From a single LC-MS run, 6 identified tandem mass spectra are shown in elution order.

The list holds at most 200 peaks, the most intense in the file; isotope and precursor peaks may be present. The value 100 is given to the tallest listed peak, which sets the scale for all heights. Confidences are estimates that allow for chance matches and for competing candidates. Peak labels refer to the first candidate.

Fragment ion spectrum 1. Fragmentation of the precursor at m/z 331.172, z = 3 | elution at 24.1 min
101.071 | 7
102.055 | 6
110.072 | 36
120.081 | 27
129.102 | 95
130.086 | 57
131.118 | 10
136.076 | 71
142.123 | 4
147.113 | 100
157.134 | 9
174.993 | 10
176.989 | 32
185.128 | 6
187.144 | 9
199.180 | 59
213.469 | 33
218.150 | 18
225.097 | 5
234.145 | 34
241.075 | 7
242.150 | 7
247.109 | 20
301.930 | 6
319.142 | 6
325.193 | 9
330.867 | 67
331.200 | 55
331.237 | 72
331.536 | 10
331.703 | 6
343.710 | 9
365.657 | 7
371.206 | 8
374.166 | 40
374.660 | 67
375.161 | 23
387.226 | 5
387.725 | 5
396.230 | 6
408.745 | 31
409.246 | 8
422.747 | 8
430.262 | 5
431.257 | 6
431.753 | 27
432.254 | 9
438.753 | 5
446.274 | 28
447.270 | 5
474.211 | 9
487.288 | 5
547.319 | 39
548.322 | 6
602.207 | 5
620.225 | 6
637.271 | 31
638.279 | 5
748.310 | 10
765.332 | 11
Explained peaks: y1 (147.113); y1-H2O (129.102); imm. Y (136.076); y6-NH3^2 (374.660); a2 (199.180); y1-NH3 (130.086); y6-H2O^2 (374.166); imm. H (110.072); y2 (234.145); y5 (637.271); y6-NH3^2 isotope (375.161); y6 (765.332); y6-NH3 (748.310); y4 (474.211); y3 (371.206); imm. Q (101.071); internal CH (241.075); internal IQ (242.150); y5^2 (319.142); internal HS (225.097); y5 isotope (638.279)
Interpretation: LIQYCHSK
Conf.: 99%

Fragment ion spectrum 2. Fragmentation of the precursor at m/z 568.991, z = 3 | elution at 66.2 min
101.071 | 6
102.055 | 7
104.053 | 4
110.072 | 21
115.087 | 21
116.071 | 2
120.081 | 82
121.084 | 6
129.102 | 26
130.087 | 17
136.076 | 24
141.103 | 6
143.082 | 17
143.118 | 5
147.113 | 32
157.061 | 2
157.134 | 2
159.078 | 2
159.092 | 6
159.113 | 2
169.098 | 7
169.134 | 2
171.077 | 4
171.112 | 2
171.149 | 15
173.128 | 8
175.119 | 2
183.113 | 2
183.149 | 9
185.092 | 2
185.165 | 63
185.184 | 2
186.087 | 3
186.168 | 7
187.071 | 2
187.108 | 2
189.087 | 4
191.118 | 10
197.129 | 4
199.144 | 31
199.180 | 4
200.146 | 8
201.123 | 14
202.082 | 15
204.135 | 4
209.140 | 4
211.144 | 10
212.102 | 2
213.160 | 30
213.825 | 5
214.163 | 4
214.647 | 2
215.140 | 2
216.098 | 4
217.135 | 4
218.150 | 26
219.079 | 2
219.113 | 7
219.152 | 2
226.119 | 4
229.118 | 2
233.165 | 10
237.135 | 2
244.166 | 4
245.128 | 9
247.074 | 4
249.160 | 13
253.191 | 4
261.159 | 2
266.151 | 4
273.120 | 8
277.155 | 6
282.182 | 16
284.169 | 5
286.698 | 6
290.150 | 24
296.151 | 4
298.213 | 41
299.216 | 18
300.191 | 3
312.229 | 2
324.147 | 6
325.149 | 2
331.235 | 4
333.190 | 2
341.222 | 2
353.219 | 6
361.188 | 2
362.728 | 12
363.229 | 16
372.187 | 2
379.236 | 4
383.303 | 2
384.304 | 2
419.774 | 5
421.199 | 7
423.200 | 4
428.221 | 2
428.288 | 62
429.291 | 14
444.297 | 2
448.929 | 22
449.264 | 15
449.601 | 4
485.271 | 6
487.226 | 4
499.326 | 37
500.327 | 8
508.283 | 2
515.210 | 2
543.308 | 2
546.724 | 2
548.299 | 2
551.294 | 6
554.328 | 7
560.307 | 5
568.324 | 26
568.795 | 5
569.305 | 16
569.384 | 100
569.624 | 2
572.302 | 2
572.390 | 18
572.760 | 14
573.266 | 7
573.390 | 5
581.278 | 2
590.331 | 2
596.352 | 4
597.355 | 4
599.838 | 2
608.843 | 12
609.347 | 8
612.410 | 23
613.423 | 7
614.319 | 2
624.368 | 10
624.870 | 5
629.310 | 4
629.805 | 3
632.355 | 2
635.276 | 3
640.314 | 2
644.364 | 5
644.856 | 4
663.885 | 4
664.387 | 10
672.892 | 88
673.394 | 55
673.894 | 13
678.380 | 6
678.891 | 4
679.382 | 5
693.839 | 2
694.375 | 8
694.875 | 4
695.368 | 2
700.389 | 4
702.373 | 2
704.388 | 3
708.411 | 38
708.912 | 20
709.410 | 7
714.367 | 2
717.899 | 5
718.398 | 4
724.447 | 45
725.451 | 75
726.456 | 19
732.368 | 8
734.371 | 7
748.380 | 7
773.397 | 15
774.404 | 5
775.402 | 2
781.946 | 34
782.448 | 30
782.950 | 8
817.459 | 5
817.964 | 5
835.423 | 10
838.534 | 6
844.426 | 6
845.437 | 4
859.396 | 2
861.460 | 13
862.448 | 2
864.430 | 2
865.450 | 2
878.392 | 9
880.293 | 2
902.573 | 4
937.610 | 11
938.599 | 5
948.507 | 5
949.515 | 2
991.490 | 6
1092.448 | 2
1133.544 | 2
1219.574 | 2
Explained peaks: y12^2 (672.892); imm. F (120.081); y12^2 isotope (673.394); y13^2 (708.411); y14^2 (781.946); y1 (147.113); y14^2 isotope (782.448); y1-H2O (129.102); b3 (290.150); a2 (115.087); y13^2 isotope (708.912); y5 (572.390); y1-NH3 (130.087); b2 (143.082); y12^2 2nd isotope (673.894); y11^2 (624.368); y3^2 (173.128); y14^2 2nd isotope (782.950); y13^2 2nd isotope (709.410); imm. F isotope (121.084); y5^2 (286.698); y15^2 (817.459); y11^2 isotope (624.870); y5 isotope (573.390); y15^2 isotope (817.964); y12-H2O^2 (663.885); b4 (361.188); a4 (333.190)
Interpretation: AAFAPFGRISDARVVK
Conf.: 99%

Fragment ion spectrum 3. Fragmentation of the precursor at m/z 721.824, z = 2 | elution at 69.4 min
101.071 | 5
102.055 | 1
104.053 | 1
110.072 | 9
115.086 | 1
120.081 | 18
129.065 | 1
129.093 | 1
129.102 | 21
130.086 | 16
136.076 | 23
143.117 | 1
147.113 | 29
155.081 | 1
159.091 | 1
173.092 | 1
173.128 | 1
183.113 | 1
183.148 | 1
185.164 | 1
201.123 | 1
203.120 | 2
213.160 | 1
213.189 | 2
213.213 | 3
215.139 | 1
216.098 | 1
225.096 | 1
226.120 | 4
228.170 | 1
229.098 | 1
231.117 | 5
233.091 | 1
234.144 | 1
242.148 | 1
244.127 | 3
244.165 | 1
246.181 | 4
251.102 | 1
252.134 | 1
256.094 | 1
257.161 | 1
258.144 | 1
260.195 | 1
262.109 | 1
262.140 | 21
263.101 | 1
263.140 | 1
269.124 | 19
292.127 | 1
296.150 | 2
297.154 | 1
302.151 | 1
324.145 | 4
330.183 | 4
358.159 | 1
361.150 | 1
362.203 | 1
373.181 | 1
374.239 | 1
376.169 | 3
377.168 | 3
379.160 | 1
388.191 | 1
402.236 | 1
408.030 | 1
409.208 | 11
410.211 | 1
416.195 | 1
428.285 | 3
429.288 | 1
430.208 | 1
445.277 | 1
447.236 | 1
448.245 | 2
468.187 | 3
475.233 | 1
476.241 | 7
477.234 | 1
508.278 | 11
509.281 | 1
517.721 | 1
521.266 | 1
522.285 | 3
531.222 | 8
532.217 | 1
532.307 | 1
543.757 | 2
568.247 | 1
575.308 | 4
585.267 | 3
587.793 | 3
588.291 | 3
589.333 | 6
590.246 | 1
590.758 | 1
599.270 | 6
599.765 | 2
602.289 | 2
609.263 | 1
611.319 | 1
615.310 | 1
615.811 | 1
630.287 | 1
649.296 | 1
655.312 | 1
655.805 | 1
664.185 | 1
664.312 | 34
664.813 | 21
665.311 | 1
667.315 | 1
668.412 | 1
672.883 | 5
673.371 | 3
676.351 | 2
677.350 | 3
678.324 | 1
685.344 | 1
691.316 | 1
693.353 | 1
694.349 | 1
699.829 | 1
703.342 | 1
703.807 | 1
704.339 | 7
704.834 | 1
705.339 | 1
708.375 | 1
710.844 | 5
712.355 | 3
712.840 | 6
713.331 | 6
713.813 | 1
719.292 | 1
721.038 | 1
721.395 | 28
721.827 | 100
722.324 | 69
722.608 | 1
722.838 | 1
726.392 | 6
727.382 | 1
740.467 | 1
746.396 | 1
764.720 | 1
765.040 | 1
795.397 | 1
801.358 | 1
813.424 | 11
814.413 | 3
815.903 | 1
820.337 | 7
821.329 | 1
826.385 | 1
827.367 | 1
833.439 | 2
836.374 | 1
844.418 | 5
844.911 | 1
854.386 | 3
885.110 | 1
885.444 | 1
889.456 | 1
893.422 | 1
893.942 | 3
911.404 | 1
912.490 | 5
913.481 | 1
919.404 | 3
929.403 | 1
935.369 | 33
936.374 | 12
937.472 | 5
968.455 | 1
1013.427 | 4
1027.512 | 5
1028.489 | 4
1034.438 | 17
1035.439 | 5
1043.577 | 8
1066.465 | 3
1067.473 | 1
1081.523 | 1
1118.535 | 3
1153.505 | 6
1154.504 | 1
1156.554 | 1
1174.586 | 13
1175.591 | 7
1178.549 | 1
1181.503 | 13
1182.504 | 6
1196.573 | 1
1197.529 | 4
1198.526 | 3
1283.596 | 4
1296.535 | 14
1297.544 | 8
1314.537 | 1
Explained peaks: precursor^2 (721.827); precursor^2 isotope (722.324); y11^2 (664.312); b8 (935.369); y1 (147.113); y11^2 isotope (664.813); y2 (262.140); y1-H2O (129.102); imm. F (120.081); b9 (1034.438); y1-NH3 (130.086); b11 (1296.535); b10 (1181.503); b8 isotope (936.374); y3 (409.208); y4 (508.278); b11 isotope (1297.544); b7 (820.337); b10 isotope (1182.504); a10 (1153.505); b9 isotope (1035.439); y8 (1013.427); y9^2 (585.267); y2-H2O (244.127); b8^2 (468.187); y11^2 2nd isotope (665.311); a10 isotope (1154.504); y4 isotope (509.281); b6 (719.292); y11-H2O^2 (655.312); internal FD (263.101); b4 (430.208); y2 isotope (263.140); y7 (827.367); b9^2 (517.721); y3 isotope (410.211); imm. W (159.091); b3-H2O (256.094); y11-NH3^2 (655.805)
Interpretation: DGTRWCTDVFDK
Conf.: 99%
Likely also present: GAYSVGPLHSDLEYTVNSQK (3+, m/z 722.36): b2 (129.065); b3 (292.127); y3 (362.203); b4 (379.160); y10 (1196.573)

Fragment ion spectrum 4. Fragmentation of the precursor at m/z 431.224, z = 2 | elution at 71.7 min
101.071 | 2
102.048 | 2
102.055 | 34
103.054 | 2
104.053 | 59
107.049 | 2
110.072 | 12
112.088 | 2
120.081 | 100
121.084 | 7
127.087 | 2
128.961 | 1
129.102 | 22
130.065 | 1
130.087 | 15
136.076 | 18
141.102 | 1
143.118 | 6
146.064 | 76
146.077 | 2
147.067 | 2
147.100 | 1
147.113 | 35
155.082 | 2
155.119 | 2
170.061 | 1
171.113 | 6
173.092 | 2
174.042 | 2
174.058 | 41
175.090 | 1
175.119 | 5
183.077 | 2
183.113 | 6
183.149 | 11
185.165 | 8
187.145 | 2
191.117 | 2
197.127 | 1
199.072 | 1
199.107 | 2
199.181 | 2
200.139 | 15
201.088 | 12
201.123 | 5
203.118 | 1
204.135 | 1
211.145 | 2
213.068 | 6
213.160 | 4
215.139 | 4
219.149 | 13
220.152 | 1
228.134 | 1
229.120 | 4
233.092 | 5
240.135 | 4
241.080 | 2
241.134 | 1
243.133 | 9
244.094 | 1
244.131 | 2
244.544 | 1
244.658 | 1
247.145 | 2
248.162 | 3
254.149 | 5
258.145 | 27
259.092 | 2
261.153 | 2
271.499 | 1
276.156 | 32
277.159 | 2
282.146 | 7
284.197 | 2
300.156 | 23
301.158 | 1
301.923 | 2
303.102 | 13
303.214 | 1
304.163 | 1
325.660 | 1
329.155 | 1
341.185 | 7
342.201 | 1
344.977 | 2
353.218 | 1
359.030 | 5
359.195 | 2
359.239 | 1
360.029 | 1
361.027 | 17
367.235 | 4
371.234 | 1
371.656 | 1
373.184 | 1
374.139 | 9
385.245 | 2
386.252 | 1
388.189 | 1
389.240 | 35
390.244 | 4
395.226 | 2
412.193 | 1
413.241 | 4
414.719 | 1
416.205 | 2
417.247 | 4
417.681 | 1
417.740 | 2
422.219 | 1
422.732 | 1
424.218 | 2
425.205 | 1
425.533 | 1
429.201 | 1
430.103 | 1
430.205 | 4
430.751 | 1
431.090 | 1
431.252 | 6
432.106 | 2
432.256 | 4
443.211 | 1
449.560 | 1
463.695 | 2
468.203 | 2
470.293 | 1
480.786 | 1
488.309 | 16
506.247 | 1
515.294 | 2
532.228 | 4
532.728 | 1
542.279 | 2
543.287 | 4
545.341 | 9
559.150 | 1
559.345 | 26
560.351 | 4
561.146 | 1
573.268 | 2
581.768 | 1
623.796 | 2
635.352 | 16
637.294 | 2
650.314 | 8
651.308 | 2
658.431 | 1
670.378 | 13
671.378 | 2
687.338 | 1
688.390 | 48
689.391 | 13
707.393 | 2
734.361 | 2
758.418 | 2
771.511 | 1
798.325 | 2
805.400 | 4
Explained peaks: a1 (146.064); imm. M (104.053); y6 (688.390); b1 (174.058); y1 (147.113); y3 (389.240); imm. E (102.055); y2 (276.156); y2-H2O (258.145); y5 (559.345); internal EAV (300.156); y1-H2O (129.102); y4 (488.309); y1-NH3 (130.087); y6 isotope (689.391); y6-H2O (670.378); b2 (303.102); internal EA (201.088); internal IE (243.133); b3 (374.139); internal VI-CO (185.165); internal EAV-H2O (282.146); internal AV (171.113); internal AV-CO (143.118); internal VI (213.160); internal IE-CO (215.139); y3 isotope (390.244); internal EAVI (413.241); y5 isotope (560.351); y6-H2O isotope (671.378); internal AVI (284.197); internal EA-H2O (183.077); internal EA-CO (173.092); a1 isotope (147.067); y2 isotope (277.159); y4^2 (244.658); internal VIE (342.201); internal EAV isotope (301.158); y4-H2O (470.293); precursor-H2O^2 (422.219)
Interpretation: (+42.01)-MEAVIEK
Conf.: 95%

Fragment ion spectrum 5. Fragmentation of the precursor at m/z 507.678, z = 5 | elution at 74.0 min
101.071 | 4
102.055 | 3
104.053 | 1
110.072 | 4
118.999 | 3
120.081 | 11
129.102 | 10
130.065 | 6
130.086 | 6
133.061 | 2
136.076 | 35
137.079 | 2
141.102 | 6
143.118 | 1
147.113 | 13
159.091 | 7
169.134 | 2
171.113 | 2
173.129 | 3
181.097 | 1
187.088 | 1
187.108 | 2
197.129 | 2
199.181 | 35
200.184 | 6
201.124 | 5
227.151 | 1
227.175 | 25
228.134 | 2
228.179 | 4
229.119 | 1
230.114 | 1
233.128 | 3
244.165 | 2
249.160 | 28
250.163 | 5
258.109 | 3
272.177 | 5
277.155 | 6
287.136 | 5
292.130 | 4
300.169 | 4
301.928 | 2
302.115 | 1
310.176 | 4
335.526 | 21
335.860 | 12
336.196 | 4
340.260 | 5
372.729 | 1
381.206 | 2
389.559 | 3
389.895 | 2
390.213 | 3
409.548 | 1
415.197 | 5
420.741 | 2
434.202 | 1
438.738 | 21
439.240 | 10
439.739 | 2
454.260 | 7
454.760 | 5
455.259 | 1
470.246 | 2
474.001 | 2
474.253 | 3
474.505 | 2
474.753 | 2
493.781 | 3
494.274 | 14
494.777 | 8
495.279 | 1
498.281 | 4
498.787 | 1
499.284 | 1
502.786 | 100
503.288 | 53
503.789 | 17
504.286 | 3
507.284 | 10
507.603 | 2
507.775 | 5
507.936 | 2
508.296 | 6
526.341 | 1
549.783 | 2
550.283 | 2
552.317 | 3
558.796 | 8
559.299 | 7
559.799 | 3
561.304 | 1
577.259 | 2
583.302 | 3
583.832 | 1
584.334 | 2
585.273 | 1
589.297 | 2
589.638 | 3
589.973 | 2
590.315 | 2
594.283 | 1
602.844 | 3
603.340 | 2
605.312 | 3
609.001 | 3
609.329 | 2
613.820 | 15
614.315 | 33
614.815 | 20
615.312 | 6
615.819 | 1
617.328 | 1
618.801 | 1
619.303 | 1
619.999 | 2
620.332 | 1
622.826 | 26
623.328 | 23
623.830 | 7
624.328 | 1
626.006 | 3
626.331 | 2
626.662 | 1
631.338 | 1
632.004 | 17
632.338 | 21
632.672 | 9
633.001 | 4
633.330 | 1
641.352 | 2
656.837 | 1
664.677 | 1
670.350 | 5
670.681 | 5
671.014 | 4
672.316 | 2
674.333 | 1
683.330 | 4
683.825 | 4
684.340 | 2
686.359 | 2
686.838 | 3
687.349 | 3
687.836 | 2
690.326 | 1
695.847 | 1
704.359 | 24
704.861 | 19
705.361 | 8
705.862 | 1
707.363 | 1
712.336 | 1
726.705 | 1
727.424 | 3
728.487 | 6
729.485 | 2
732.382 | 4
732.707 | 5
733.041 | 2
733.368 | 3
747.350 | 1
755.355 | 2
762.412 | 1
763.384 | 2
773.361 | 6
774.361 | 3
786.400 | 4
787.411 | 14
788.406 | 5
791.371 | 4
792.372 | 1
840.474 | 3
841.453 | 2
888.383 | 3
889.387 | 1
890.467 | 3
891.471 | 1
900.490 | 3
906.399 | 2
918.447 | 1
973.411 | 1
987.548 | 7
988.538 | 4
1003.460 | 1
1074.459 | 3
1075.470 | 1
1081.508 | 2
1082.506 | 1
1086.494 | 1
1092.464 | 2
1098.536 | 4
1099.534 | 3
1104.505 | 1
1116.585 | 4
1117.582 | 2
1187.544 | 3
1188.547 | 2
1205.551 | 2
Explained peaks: y8^2 (502.786); y8^2 isotope (503.288); imm. Y (136.076); a2 (199.181); b2 (227.175); y16^3 isotope (632.338); y8^3 (335.526); y8^2 2nd isotope (503.789); y16^3 (632.004); y8-NH3^2 (494.274); y1 (147.113); y8^3 isotope (335.860); y1-H2O (129.102); y16^3 2nd isotope (632.672); y8-NH3^2 isotope (494.777); y7^2 (454.260); y8-NH3 (987.548); imm. W (159.091); y1-NH3 (130.086); a2 isotope (200.184); y17^3 isotope (670.681); internal TV (201.124); b3 (340.260); internal LWD (415.197); y17^3 (670.350); y7^2 isotope (454.760); internal LW-CO (272.177); b2 isotope (228.179); internal LW (300.169); y16^3 3rd isotope (633.001); y17^3 2nd isotope (671.014); y8^3 2nd isotope (336.196); y6-NH3 (727.424); y10^2 (602.844); y15-NH3^2 (890.467); y9^2 (552.317); internal TV-CO (173.129); y8^2 3rd isotope (504.286); y8-H2O^2 (493.781); imm. Y isotope (137.079); y14^2 (841.453); internal VP-CO (169.134); y2 (244.165); internal VP (197.129); y14^3 (561.304); y7^2 2nd isotope (455.259); b11-H2O^2 (656.837); b4 (526.341); y8-NH3^2 2nd isotope (495.279); internal PDRYGT (690.326); internal WD (302.115); b12-H2O^2 (707.363); y6^2 (372.729)
Interpretation: LILWDPDRYGTTVPYTSRRPK
Conf.: 99%

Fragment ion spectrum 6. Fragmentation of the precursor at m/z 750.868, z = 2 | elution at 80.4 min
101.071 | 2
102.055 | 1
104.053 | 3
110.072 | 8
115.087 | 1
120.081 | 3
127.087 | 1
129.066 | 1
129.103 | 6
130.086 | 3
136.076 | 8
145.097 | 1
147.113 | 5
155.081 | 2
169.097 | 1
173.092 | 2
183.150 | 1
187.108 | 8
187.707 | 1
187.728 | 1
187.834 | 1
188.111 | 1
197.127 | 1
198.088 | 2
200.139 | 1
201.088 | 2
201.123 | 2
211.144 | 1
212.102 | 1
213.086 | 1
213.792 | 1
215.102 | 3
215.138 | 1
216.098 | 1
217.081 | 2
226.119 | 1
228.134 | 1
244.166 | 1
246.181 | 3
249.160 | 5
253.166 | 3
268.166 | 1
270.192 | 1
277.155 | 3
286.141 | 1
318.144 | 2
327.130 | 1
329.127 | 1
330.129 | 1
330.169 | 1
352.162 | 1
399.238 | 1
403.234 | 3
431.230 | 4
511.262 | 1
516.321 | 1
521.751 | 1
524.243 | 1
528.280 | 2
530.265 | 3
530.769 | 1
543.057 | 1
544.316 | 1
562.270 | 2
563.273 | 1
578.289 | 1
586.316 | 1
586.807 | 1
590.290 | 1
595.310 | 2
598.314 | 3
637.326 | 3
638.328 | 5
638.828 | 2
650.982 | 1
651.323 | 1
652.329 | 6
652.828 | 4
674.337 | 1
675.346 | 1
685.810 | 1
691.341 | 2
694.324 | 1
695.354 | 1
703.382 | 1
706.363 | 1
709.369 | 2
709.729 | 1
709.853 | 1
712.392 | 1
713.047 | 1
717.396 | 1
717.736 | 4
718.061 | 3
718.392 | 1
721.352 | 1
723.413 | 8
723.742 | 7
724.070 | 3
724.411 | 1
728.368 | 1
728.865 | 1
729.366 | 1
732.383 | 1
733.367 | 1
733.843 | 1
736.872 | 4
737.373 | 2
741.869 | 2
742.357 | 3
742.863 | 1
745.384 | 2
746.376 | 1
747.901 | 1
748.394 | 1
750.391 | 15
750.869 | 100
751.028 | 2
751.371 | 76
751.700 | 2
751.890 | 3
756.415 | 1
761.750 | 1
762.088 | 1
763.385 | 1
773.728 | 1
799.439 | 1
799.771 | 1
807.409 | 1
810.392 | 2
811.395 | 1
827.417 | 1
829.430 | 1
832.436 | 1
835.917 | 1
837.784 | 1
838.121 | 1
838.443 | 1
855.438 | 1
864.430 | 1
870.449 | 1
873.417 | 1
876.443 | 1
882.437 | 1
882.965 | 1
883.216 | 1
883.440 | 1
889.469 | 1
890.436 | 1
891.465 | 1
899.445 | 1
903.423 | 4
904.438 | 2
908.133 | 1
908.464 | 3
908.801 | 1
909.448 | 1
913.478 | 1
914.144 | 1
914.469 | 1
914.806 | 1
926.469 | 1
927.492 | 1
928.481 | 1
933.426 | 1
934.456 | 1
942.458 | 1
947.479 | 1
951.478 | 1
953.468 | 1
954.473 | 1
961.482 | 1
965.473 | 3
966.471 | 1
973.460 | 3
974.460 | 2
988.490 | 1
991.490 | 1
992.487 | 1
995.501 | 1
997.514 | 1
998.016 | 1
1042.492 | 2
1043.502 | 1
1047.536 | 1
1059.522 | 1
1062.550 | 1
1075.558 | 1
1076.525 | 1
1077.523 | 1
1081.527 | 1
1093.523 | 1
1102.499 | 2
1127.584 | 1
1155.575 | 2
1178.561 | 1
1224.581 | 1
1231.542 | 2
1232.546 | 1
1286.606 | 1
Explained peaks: precursor^2 (750.869); precursor^2 isotope (751.371); imm. Y (136.076); y1-H2O (129.103); a2 (249.160); y1 (147.113); y9 (965.473); y1-NH3 (130.086); b2 (277.155); y8 (908.464); imm. M (104.053); precursor-NH3^2 (742.357); y5 (595.310); imm. Q (101.071); precursor-H2O^2 (741.869); y10-NH3 (1076.525); y9 isotope (966.471); y8-H2O (890.436); precursor-NH3^2 isotope (742.863); y10 (1093.523); y11 (1224.581); y10-NH3 isotope (1077.523); y5-NH3 (578.289); y9-H2O (947.479)
Interpretation: YLMQGPCLPYTSK
Conf.: 99%

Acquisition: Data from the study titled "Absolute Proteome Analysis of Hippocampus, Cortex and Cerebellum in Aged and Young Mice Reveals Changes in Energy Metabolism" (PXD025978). The sample was sourced from Mus musculus. Recorded for this sample: strain: C57BL/10J; extract: SDS lysate, MED FASP LysC and trypsin digest. The digest was prepared with trypsin. MS2 spectra: HCD, acquired on Q Exactive HF.